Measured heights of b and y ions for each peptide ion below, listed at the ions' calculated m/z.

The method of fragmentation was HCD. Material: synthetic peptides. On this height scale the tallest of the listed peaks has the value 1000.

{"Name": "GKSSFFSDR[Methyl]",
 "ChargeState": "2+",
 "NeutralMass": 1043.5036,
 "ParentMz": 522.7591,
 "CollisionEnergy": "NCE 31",
 "masses": [186.124,189.135,273.156,304.162,360.188,391.194,494.248,507.256,538.262,685.330,772.362,856.384,859.394],
 "heights": [390,130,70,10,20,70,60,20,220,200,350,10,1000],
 "label": ["b2","y1","b3","y2","b4","y3","y8++","b5","y4","y5","y6","b8","y7"]}

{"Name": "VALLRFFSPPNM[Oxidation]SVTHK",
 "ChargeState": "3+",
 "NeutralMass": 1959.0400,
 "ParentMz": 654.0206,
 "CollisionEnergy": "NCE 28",
 "masses": [147.113,171.113,284.172,284.197,385.219,465.229,484.288,513.755,516.305,553.382,557.271,564.832,571.320,695.371,700.450,704.340,718.355,782.390,832.398,838.932,847.519,895.475,929.451,930.993,934.551,1026.504,1113.536],
 "heights": [161,232,71,36,89,107,18,1000,54,36,71,18,89,36,36,18,71,71,143,143,125,303,393,232,857,125,36],
 "label": ["y1","b2","y2","b3","y3","y8++","y4","y9++","b9++","b5","y10++","b10++","y5","b12++","b6","y12++","y6","y13++","y7","y14++","b7","y15++","y8","y16++","b8","y9","y10"]}

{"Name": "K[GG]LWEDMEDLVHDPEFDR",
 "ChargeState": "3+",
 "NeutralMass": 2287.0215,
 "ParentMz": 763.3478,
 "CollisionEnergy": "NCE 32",
 "masses": [175.119,290.146,356.229,437.214,458.201,459.213,507.736,542.309,564.278,581.248,621.791,663.310,671.351,686.312,751.833,778.337,786.378,809.346,813.367,873.867,915.396,966.907,1014.464,1023.449,1127.548,1161.488,1242.575,1274.572,1371.618,1373.641,1617.685],
 "heights": [140,20,130,60,160,20,30,100,20,20,40,1000,20,30,80,260,30,120,20,170,410,460,150,90,80,70,70,40,30,20,30],
 "label": ["y1","y2","b2","y3","y7++","b6++","y8++","b3","y9++","b8++","y10++","y5","b4","y11++","y12++","y6","b5","y13++","b12++","y14++","y7","y15++","y8","y16++","y9","b8","y10","b9","y11","b10","y13"]}

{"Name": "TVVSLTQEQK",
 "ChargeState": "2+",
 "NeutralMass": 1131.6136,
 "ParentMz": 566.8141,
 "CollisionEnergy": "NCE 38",
 "masses": [147.113,201.123,275.171,300.192,404.214,532.273,633.320,746.404,833.436,932.505],
 "heights": [100,1000,150,60,180,110,320,160,410,320],
 "label": ["y1","b2","y2","b3","y3","y4","y5","y6","y7","y8"]}

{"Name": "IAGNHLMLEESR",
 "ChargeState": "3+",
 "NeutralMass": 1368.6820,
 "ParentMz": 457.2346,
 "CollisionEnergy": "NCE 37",
 "masses": [175.119,185.128,262.151,391.194,493.252,507.755,520.236,593.288,628.806,633.320,764.361,877.445,1014.504],
 "heights": [200,60,430,190,180,80,190,20,30,370,1000,620,60],
 "label": ["y1","b2","y2","y3","b5","y8++","y4","y10++","y11++","y5","y6","y7","y8"]}

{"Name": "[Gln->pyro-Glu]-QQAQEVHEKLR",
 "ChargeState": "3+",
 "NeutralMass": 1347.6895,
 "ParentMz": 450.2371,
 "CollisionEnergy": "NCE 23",
 "masses": [175.119,240.098,311.135,341.703,391.238,416.298,455.759,519.788,545.341,555.307,568.236,781.468,910.510],
 "heights": [10,500,220,170,210,10,620,460,30,1000,20,10,20],
 "label": ["y1","b2","b3","y5++","y6++","y3","y7++","y8++","y4","y9++","b5","y6","y7"]}

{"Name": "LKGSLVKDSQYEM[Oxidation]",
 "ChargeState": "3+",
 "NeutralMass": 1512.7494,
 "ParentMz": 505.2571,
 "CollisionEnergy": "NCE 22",
 "masses": [166.053,242.186,295.096,299.700,363.747,386.240,421.261,458.159,464.777,499.324,528.806,598.392,610.338,674.859,788.277,916.372],
 "heights": [1000,80,180,10,40,20,30,110,40,50,280,170,380,780,10,20],
 "label": ["y1","b2","y2","b6++","b7++","b4","b8++","y3","b9++","b5","b10++","b6","b11++","b12++","y6","y7"]}

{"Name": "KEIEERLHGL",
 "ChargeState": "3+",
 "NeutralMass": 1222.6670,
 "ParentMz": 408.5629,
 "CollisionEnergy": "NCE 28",
 "masses": [132.102,189.123,258.145,298.187,326.182,362.709,393.211,427.230,439.266,449.753,483.772,518.283,546.793,548.293,595.367,724.410,853.453],
 "heights": [130,320,30,40,80,490,60,140,20,30,520,300,200,1000,30,80,190],
 "label": ["y1","y2","b2","y5++","y3","y6++","b6++","y7++","y4","b7++","y8++","b8++","b9++","y9++","y5","y6","y7"]}

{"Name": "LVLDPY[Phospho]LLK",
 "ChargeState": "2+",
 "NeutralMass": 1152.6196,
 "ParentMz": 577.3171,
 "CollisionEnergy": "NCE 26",
 "masses": [147.113,213.160,326.244,357.185,441.271,471.241,520.775,713.363,828.390,941.474,1040.543],
 "heights": [10,690,70,110,80,130,30,670,450,1000,60],
 "label": ["y1","b2","b3","y5++","b4","y7++","y8++","y5","y6","y7","y8"]}

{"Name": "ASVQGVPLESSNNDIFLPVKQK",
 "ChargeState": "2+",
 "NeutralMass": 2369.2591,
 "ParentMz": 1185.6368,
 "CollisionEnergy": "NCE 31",
 "masses": [159.076,258.145,275.171,386.203,403.266,443.225,502.335,542.293,599.388,712.472,745.404,752.430,809.925,859.540,866.467,914.994,964.528,972.624,993.039,1048.555,1087.651,1106.602,1201.694,1315.737,1402.769,1489.801,1618.844,1731.928,1828.980,1928.049,1985.070],
 "heights": [30,100,150,70,190,300,30,150,1000,230,10,10,40,190,20,490,40,140,30,40,40,20,50,60,70,160,70,30,720,10,30],
 "label": ["b2","b3","y2","b4","y3","b5","y4","b6","y5","y6","y13++","b8","y14++","y7","y15++","y16++","y17++","y8","y18++","b20++","y9","y20++","y10","y11","y12","y13","y14","y15","y16","y17","y18"]}

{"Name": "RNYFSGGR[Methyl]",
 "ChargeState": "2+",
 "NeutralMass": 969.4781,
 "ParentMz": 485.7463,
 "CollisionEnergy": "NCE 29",
 "masses": [189.135,271.151,303.178,390.210,434.215,537.278,581.283,668.315,700.341,725.337,782.358,814.384],
 "heights": [730,140,140,230,50,340,230,160,580,210,720,1000],
 "label": ["y1","b2","y3","y4","b3","y5","b4","b5","y6","b6","b7","y7"]}